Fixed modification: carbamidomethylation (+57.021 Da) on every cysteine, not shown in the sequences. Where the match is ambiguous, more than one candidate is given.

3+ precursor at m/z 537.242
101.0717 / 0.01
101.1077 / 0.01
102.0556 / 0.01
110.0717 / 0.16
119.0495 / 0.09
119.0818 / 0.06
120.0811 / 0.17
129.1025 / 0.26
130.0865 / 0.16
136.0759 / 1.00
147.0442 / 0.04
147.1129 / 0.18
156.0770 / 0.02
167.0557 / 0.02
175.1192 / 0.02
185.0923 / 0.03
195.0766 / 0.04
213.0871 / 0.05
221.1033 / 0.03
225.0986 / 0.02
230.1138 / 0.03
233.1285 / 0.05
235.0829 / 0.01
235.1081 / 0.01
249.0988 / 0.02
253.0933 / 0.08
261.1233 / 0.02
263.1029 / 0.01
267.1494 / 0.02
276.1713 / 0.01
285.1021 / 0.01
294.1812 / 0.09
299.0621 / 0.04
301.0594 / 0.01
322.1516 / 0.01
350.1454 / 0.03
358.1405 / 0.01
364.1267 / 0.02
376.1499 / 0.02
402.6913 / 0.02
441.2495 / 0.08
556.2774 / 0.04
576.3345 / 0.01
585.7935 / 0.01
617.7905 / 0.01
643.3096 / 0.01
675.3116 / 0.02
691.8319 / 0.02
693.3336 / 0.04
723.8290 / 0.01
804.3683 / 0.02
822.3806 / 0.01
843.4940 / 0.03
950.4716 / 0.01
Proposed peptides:
* YPDHM(+15.99)KQ(+0.98)HDFFK, probability 95%
Elemental formula: C74H100N18O21S
Calculated mass: 1608.7031 Da
Explained intensity: 82%
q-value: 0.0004
Protein match: Green fluorescent protein (GFP, P42212)
Protein positions: 74-85
Order not shown by the fragments: H4-M5
Assignments:
imm(Y): 136.08
y1-H2O: 129.10
y1: 147.11
imm(F): 120.08
y1-NH3: 130.09
imm(H): 110.07
y2: 294.18
DH internal: 253.09
y3: 441.25
a2: 233.13
PD internal: 213.09
y5: 693.33
y4: 556.28
PDH internal: 350.15
PD-CO internal: 185.09
y6-H2O++: 402.69
b2: 261.12
y6-H2O: 804.37
y11-CH4SO++: 691.83
DH-CO internal: 225.10
b3: 376.15
y7: 950.47
y2-H2O: 276.17
DF internal: 263.10
HM(+15.99) internal: 285.10
imm(K): 101.11
DF-CO internal: 235.11
y6: 822.38
y9++: 617.79
b3-H2O: 358.14
y11++: 723.83

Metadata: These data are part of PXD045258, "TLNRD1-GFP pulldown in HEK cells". Taxon: Homo sapiens. Recorded for this sample: strain: HEK293T; material: cell lysate; genotype: transient expression of GFP; treatment: GFP bait (control); medium: DMEM with 10% fetal bovine serum; extract: GFP-Trap pulldown. Proteins were digested with trypsin. For these measurements the instrument was Orbitrap Fusion Lumos and fragmentation was done by HCD.